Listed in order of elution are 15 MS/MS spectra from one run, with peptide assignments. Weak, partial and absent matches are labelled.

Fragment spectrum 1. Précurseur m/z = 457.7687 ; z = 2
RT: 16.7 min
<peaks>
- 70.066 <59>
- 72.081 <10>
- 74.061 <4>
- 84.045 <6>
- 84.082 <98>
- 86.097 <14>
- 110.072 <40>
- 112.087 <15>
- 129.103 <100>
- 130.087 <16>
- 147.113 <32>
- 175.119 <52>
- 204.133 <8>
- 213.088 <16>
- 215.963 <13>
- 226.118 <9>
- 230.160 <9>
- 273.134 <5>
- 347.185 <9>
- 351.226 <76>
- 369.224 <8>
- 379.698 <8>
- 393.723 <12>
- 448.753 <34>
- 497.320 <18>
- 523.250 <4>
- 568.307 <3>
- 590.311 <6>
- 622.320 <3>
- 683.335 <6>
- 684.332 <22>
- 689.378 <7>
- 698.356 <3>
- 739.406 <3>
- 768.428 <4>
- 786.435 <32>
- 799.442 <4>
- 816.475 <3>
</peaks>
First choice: KPVNETVK, very high, 99%
Chemical formula: C40H71N11O13 | Share of listed intensity explained: 50% | Measured neutral mass: 913.523 Da
Assigned peaks: 70.066: imm. P | 72.081: imm. V | 74.061: imm. T | 84.045: imm. E-H2O | 84.082: imm. K-NH3 | 129.103: y1-H2O | 130.087: y1-NH3 | 147.113: y1 | 393.723: y7²⁺ | 568.307: b5 | 590.311: y5 | 689.378: y6 | 768.428: b7 | 786.435: y7

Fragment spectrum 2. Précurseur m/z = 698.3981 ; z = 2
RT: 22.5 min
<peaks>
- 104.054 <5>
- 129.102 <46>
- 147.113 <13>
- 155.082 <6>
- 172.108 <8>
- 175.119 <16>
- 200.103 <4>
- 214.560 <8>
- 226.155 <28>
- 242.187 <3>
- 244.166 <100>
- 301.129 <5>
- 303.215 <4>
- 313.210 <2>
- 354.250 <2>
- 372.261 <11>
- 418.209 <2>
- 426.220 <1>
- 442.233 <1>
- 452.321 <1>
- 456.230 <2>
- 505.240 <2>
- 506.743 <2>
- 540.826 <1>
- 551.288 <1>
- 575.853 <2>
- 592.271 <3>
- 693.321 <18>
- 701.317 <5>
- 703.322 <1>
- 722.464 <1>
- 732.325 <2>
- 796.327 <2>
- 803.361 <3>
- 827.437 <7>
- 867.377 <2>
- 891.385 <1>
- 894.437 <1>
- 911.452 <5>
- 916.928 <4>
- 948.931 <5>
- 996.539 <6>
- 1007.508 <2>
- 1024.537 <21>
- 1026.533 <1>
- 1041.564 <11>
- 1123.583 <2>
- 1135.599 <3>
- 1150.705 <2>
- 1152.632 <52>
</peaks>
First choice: MNGQNRPLIKPK, very high, 99%
Chemical formula: C60H106N20O16S | Share of listed intensity explained: 71% | Measured neutral mass: 1394.782 Da
Assigned peaks: 104.054: imm. M | 129.102: y1-H2O | 147.113: y1 | 226.155: y2-H2O | 242.187: internal IK | 244.166: y2 | 354.250: y3-H2O | 372.261: y3 | 452.321: internal PLIK | 456.230: b8²⁺ | 575.853: y10²⁺ | 701.317: b6 | 911.452: b8 | 996.539: a9 | 1007.508: b9-NH3 | 1024.537: b9 | 1135.599: b10-NH3 | 1150.705: y10 | 1152.632: b10

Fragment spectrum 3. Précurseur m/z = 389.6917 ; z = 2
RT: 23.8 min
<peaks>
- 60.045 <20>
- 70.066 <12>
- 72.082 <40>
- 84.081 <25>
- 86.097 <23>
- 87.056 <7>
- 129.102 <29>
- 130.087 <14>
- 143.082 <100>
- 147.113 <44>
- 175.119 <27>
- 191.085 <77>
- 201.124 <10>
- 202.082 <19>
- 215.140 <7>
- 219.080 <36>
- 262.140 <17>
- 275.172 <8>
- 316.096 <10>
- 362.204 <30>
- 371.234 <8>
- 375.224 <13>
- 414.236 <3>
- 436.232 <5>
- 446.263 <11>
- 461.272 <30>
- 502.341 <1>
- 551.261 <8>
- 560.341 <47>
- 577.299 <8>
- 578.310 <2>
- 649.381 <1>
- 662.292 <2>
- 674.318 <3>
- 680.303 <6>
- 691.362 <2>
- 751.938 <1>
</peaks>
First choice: SNMALDK, very high, 99%
Chemical formula: C31H55N9O12S | Share of listed intensity explained: 34% | Measured neutral mass: 777.369 Da
Assigned peaks: 60.045: a1 | 84.081: imm. K-NH3 | 86.097: imm. L/I | 87.056: imm. N | 129.102: y1-H2O | 130.087: y1-NH3 | 147.113: y1 | 202.082: b2 | 262.140: y2 | 316.096: b3-NH3 | 375.224: y3 | 446.263: y4 | 577.299: y5 | 674.318: y6-NH3
Probable second peptide in the scan: SMVVSGAK/2 at m/z 389.71, with 219.080: b2 | 275.172: y3 | 362.204: y4 | 461.272: y5 | 560.341: y6

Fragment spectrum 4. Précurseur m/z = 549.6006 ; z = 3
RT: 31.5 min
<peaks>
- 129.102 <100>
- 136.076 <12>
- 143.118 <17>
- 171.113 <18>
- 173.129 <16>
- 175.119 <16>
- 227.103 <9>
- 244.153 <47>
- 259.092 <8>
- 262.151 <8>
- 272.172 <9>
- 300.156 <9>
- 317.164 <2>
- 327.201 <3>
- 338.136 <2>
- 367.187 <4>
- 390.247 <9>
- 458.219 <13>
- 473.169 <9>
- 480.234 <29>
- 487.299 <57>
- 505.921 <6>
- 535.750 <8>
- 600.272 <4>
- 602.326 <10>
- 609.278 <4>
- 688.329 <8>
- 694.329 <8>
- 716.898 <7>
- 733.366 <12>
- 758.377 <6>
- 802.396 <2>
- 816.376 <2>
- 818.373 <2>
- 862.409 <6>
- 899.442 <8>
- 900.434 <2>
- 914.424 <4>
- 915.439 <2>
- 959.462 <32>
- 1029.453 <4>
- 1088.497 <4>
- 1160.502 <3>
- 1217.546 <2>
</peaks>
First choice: MKGLEEPEMDPKSR, very high, 99%
Chemical formula: C68H115N19O24S2 | Share of listed intensity explained: 66% | Measured neutral mass: 1645.780 Da
Assigned peaks: 143.118: internal GL-CO | 171.113: internal GL | 175.119: y1 | 227.103: internal EP | 244.153: y4²⁺ | 259.092: internal EE | 262.151: y2 | 300.156: internal GLE | 317.164: b3 | 367.187: y6²⁺ | 390.247: y3 | 473.169: internal PEMD | 480.234: y8²⁺ | 487.299: y4 | 505.921: y13³⁺ | 535.750: y9-H2O²⁺ | 600.272: y10-H2O²⁺ | 602.326: y5 | 609.278: y10²⁺ | 688.329: b6 | 694.329: y12²⁺ | 733.366: y6 | 758.377: y13²⁺ | 862.409: y7 | 914.424: b8 | 959.462: y8 | 1088.497: y9 | 1160.502: b10 | 1217.546: y10

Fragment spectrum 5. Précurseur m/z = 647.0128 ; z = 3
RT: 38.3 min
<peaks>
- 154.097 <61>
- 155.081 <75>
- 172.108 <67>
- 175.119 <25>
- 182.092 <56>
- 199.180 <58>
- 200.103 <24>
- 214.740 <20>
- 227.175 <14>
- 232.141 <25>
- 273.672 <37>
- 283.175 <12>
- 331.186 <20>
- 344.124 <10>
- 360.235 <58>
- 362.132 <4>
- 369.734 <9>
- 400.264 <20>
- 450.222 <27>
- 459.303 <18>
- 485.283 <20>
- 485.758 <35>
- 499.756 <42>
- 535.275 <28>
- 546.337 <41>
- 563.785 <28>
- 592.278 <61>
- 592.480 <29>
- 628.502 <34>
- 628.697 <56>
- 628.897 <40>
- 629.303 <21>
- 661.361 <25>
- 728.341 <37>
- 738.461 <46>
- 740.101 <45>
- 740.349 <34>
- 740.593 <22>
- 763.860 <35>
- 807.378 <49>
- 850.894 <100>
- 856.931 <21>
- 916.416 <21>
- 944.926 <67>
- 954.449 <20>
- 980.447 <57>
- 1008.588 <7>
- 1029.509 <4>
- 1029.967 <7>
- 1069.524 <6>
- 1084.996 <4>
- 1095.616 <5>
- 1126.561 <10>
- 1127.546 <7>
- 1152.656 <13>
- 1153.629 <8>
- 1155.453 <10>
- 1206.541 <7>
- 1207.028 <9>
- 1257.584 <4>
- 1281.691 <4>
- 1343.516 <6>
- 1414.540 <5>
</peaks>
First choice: LISENTEGSAQAPQLPRK, high, 90%
Chemical formula: C82H139N25O29 | Share of listed intensity explained: 11% | Measured neutral mass: 1938.017 Da
Assigned peaks: 199.180: a2 | 227.175: b2 | 369.734: y6²⁺ | 400.264: y3 | 738.461: y6 | 856.931: y16²⁺ | 1008.588: y9 | 1095.616: y10 | 1152.656: y11 | 1281.691: y12

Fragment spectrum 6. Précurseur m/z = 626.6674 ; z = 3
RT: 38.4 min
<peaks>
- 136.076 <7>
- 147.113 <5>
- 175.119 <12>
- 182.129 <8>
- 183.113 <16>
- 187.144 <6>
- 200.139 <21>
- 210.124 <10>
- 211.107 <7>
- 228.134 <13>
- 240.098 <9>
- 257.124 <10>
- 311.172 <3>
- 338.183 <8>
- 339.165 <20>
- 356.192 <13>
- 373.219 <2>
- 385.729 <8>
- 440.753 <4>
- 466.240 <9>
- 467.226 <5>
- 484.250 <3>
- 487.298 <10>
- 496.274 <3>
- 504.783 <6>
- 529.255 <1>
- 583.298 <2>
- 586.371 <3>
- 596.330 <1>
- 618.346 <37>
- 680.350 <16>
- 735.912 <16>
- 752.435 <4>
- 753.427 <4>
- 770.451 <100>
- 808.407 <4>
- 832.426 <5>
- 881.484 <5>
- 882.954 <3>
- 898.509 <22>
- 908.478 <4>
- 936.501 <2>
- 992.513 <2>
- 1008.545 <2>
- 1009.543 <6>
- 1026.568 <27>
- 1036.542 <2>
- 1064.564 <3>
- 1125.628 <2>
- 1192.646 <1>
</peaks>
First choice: LTNEDIKQKQPFFNR, high, 90%
Chemical formula: C84H132N24O25 | Share of listed intensity explained: 12% | Measured neutral mass: 1876.980 Da
Assigned peaks: 175.119: y1 | 187.144: a2 | 311.172: b3-H2O | 583.298: y4 | 680.350: y5 | 808.407: y6 | 832.426: y13²⁺ | 882.954: y14²⁺ | 936.501: y7 | 1064.564: y8 | 1192.646: y9
Probable second peptide in the scan: QVQQPSVAQLR/2 at m/z 627.35, with 228.134: b2 | 356.192: b3 | 484.250: b4 | 487.298: y4 | 770.451: y7 | 898.509: y8 | 1026.568: y9 | 1125.628: y10

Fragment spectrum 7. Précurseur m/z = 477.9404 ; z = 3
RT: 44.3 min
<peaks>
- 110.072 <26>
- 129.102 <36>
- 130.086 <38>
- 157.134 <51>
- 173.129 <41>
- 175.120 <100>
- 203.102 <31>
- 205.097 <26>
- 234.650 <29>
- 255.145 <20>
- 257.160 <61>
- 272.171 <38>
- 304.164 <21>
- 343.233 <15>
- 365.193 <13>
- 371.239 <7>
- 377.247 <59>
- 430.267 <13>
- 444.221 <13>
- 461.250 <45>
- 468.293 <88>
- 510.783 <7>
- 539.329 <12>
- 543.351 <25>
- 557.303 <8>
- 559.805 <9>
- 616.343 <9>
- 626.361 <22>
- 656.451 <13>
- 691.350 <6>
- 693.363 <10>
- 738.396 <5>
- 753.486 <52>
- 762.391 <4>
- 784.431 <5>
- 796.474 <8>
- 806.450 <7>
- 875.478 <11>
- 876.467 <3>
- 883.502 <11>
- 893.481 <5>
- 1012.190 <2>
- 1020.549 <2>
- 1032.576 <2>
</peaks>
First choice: ALLNHSGLSAPVPR, very high, 99%
Chemical formula: C63H106N20O18 | Share of listed intensity explained: 46% | Measured neutral mass: 1430.799 Da
Assigned peaks: 110.072: imm. H | 157.134: a2 | 175.120: y1 | 234.650: y4²⁺ | 255.145: y2-NH3 | 272.171: y2 | 365.193: internal LNH | 371.239: y3 | 468.293: y4 | 510.783: y10²⁺ | 539.329: y5 | 626.361: y6 | 693.363: b7 | 796.474: y8 | 806.450: b8 | 875.478: b9-H2O | 883.502: y9 | 893.481: b9 | 1020.549: y10

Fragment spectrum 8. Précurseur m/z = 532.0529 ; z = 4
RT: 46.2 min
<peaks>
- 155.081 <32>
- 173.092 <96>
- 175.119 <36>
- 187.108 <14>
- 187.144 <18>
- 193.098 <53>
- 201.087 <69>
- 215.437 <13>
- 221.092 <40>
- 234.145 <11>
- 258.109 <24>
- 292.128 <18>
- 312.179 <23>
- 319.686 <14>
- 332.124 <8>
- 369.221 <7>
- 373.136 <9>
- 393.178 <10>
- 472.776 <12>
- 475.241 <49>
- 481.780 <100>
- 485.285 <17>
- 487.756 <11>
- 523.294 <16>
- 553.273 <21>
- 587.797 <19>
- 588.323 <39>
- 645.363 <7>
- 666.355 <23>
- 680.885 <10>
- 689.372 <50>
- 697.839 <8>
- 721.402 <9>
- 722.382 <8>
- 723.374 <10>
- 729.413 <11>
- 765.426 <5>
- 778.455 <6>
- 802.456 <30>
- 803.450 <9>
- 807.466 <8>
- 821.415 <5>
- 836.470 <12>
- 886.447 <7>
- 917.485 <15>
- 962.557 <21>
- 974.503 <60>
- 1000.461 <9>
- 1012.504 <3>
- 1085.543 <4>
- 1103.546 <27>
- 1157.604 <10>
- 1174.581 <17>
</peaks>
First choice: LSSHQLVAVLDPPRAGLHSK, high, 90%
Chemical formula: C94H157N29O27 | Share of listed intensity explained: 21% | Measured neutral mass: 2124.182 Da
Assigned peaks: 234.145: y2 | 472.776: y9-H2O²⁺ | 481.780: y9²⁺ | 523.294: y5-H2O | 553.273: b5 | 645.363: y12²⁺ | 666.355: b6 | 680.885: y13²⁺ | 765.426: b7 | 778.455: y15-NH3²⁺ | 836.470: b8 | 962.557: y9

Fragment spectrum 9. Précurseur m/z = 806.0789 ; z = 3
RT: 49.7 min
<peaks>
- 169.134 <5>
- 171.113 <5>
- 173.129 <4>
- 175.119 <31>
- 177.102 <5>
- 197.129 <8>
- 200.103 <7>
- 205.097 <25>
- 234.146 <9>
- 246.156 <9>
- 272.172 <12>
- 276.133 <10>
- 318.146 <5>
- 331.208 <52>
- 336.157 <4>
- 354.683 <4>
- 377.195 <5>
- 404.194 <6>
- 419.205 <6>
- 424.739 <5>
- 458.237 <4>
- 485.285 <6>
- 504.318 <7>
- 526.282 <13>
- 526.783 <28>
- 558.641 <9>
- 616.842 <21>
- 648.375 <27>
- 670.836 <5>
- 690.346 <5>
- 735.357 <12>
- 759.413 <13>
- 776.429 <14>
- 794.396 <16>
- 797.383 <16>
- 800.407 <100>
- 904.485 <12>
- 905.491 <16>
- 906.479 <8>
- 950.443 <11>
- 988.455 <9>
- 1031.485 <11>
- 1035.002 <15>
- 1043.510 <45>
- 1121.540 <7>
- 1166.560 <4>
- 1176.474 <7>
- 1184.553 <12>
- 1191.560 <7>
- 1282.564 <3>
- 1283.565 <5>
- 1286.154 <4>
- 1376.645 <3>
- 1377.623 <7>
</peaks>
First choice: QLQEEDRGIDRVAIYSPDGVR, high, 90%
Chemical formula: C102H166N32O36 | Share of listed intensity explained: 46% | Measured neutral mass: 2415.215 Da
Assigned peaks: 171.113: internal GI | 175.119: y1 | 331.208: y3 | 616.842: y11²⁺ | 670.836: b11²⁺ | 759.413: y14²⁺ | 800.407: precursor-NH3³⁺ | 906.479: y8 | 1035.002: b18-NH3²⁺ | 1043.510: b18²⁺ | 1121.540: b20²⁺ | 1166.560: b10-H2O | 1184.553: b10

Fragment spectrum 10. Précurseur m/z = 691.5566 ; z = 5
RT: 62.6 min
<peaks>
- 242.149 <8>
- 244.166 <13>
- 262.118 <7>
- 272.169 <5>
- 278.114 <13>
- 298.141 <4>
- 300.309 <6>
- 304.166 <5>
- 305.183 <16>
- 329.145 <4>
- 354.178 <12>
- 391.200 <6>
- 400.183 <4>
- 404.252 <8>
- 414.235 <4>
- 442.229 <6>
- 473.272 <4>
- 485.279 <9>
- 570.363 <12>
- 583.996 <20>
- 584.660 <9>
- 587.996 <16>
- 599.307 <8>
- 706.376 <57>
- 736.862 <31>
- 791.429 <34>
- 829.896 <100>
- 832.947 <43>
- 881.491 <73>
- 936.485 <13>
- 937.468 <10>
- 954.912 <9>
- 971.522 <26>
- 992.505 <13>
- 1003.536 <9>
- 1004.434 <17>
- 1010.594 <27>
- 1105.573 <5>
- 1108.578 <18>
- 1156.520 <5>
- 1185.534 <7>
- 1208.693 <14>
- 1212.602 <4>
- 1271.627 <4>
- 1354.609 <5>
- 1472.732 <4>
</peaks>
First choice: GLSNRFQVTHTVALGTIGESNYHFGVTYVGTK, high, 90%
Chemical formula: C155H237N43O47 | Share of listed intensity explained: 53% | Measured neutral mass: 3452.747 Da
Assigned peaks: 242.149: internal ALG | 278.114: internal NY | 304.166: internal FGV | 305.183: y3 | 354.178: b4-H2O | 404.252: y4 | 706.376: b13²⁺ | 736.862: y13²⁺ | 791.429: b15²⁺ | 829.896: y15²⁺ | 832.947: b16-H2O²⁺ | 971.522: y9 | 1003.536: b9 | 1108.578: y10 | 1472.732: y13

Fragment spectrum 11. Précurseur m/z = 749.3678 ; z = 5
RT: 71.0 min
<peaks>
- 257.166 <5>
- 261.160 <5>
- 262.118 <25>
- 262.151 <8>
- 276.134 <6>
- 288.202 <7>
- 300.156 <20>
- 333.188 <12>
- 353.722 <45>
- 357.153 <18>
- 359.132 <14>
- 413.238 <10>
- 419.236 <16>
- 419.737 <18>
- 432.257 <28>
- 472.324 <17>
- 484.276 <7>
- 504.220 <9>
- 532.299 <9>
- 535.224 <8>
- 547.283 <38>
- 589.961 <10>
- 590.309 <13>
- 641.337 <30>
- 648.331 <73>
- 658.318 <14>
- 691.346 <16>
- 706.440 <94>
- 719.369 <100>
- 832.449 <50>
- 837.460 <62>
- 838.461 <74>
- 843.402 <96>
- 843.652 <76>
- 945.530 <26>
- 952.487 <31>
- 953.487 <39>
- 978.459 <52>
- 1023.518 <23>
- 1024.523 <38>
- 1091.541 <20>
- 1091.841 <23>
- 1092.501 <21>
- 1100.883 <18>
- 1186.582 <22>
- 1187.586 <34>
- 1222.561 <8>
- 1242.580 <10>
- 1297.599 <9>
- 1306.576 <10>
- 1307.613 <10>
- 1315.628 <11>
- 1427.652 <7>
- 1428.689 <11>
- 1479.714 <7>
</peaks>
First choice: ALAVELLDKVSNPDNHAPYSEGDEDDLEPHAIIR, low, 60%
Measured neutral mass: 3741.803 Da
Assigned peaks: 288.202: y2 | 353.722: y6²⁺ | 472.324: y4 | 484.276: b5 | 532.299: y9²⁺ | 706.440: y6 | 978.459: y17²⁺ | 1024.523: b19²⁺ | 1479.714: y13

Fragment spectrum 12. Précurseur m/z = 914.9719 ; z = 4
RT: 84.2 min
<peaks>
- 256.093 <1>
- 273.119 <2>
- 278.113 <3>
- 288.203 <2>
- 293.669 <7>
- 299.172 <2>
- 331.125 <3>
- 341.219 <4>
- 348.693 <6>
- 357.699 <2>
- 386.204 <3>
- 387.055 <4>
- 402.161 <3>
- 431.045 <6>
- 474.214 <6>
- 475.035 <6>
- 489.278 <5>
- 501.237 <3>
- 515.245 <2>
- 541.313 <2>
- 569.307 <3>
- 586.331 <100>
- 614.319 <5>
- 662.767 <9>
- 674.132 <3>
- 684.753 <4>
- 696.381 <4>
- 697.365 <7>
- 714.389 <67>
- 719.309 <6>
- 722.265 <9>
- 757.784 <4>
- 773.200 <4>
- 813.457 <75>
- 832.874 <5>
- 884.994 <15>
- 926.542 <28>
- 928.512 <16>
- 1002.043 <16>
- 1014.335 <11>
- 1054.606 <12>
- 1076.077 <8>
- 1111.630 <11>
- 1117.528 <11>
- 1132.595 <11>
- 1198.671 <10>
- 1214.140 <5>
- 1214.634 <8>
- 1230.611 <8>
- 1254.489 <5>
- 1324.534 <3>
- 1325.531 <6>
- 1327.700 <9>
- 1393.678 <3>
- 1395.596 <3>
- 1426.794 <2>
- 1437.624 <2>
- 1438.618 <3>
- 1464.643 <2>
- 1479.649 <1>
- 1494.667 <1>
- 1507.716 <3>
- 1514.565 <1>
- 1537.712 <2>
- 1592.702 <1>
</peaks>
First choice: GLPYRATENDIYNFFSPLNPVRVHIEIGPDGR, high, 90%
Chemical formula: C166H250N46O48 | Share of listed intensity explained: 29% | Measured neutral mass: 3655.858 Da
Assigned peaks: 501.237: y5 | 614.319: y6 | 714.389: y13-NH3²⁺ | 884.994: y16²⁺ | 928.512: y17²⁺ | 1002.043: y18²⁺ | 1117.528: b10 | 1132.595: y20²⁺ | 1214.140: y21²⁺ | 1214.634: y21²⁺ M+1 | 1230.611: b11 | 1393.678: b12 | 1426.794: y13-H2O | 1507.716: b13

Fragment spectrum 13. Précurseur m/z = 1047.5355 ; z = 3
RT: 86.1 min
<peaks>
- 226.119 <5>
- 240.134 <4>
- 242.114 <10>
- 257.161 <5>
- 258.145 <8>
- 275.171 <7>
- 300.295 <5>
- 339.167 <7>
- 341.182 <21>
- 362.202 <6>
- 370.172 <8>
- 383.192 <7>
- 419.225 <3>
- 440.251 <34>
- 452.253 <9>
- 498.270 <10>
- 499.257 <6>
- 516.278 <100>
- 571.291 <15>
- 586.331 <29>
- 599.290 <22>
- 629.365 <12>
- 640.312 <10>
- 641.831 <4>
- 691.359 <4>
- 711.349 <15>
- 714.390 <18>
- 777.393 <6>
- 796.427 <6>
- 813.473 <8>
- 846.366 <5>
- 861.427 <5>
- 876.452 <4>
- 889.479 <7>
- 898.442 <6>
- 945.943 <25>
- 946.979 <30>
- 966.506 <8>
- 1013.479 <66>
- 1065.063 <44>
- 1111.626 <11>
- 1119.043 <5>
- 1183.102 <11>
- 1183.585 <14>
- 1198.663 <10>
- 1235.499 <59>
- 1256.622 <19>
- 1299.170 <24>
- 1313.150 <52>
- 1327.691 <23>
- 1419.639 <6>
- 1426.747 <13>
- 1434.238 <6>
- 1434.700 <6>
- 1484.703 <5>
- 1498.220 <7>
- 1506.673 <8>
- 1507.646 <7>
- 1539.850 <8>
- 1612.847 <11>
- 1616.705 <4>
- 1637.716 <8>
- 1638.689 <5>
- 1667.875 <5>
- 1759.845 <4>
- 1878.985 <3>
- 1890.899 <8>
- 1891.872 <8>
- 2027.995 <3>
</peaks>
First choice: NVRNDWLDLRVPIWDQDTQFLPGSQK, very high, 99%
Chemical formula: C141H214N40O42 | Share of listed intensity explained: 45% | Measured neutral mass: 3139.585 Da
Assigned peaks: 242.114: internal PGS | 257.161: y2-H2O | 258.145: y2-NH3 | 275.171: y2 | 362.202: y3 | 370.172: internal PGSQ | 419.225: y4 | 498.270: y5-H2O | 499.257: y5-NH3 | 516.278: y5 | 571.291: a5 | 599.290: b5 | 629.365: y6 | 640.312: internal PIWDQ | 641.831: b10²⁺ | 691.359: b11²⁺ | 796.427: b13²⁺ | 889.479: b14²⁺ | 898.442: b7 | 946.979: b15²⁺ | 1013.479: b8 | 1119.043: b18²⁺ | 1183.102: b19²⁺ | 1256.622: b20²⁺ | 1313.150: b21²⁺ | 1759.845: y15

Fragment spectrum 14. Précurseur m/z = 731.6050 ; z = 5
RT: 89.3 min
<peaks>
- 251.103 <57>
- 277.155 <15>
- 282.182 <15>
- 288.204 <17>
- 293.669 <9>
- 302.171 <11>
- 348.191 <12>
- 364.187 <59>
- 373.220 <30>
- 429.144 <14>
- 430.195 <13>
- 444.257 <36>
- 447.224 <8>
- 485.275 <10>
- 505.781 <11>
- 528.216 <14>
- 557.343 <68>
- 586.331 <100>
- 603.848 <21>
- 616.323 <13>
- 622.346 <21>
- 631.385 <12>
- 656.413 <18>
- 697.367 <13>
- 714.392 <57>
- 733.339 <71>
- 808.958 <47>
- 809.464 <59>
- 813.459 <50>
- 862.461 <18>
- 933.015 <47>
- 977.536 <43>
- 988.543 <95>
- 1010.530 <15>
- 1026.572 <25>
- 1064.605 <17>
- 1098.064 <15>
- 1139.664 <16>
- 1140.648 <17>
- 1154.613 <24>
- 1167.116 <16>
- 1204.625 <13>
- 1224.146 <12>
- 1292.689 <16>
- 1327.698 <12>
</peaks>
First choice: TLSYLLPAIVHINHQPFLERGDGPICLVLAPTR, high, 90%
Chemical formula: C168H269N45O44S | Share of listed intensity explained: 32% | Measured neutral mass: 3652.989 Da
Assigned peaks: 282.182: internal LPA | 302.171: b3 | 364.187: internal LSY | 373.220: y3 | 444.257: y4 | 447.224: b4-H2O | 557.343: y5 | 656.413: y6 | 977.536: y18²⁺ | 988.543: y27³⁺ | 1139.664: y11 | 1167.116: y21²⁺

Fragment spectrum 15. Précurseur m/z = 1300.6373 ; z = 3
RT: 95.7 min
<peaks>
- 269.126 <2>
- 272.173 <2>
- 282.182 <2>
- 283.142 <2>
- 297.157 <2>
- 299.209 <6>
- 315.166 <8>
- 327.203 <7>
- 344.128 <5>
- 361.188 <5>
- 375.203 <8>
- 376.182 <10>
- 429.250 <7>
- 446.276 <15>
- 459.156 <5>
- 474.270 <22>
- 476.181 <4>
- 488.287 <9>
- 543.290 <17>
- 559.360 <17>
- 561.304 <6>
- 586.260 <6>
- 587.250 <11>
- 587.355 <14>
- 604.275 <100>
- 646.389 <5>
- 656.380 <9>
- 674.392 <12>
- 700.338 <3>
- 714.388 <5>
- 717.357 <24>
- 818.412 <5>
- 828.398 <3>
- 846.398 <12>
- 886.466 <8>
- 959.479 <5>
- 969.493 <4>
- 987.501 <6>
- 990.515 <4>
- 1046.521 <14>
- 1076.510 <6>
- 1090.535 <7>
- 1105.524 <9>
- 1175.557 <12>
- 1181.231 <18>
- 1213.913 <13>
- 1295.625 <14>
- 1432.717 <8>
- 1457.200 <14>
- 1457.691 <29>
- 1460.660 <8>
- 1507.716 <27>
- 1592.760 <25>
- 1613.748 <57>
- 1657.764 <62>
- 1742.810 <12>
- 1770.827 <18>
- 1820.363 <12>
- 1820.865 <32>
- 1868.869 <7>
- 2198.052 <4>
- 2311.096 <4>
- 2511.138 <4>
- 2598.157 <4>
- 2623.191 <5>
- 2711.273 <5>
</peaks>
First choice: IFVGGLSPDTPEEKIREYFGGFGEVESIELPMDNK, high, 90%
Chemical formula: C176H267N41O57S | Share of listed intensity explained: 66% | Measured neutral mass: 3898.890 Da
Assigned peaks: 315.166: internal GGLS | 327.203: internal VGGL | 344.128: internal PMD | 361.188: internal FVGG | 376.182: y3 | 446.276: a5 | 474.270: b5 | 559.360: a6 | 586.260: y5-H2O | 587.250: y5-NH3 | 587.355: b6 | 604.275: y5 | 646.389: a7 | 656.380: b7-H2O | 674.392: b7 | 700.338: y6-NH3 | 717.357: y6 | 828.398: y7-H2O | 846.398: y7 | 886.466: b9 | 959.479: y8 | 969.493: b10-H2O | 987.501: b10 | 1046.521: y9 | 1175.557: y10 | 1213.913: y33³⁺ | 1457.200: y25²⁺ | 1457.691: y25²⁺ M+1 | 1507.716: y26²⁺ | 1613.748: y28²⁺ | 1770.827: y32²⁺ | 1820.363: b33²⁺ | 1820.865: b33²⁺ M+1 | 1868.869: y17

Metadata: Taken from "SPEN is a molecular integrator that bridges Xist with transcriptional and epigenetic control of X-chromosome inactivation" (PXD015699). Species sampled: Mus musculus. Experimental condition: material: nuclear extract; extract: GFP-trap immunoprecipitate. The proteins were cleaved with trypsin. The measurements used Q Exactive HF-X as the mass spectrometer and HCD for fragmentation.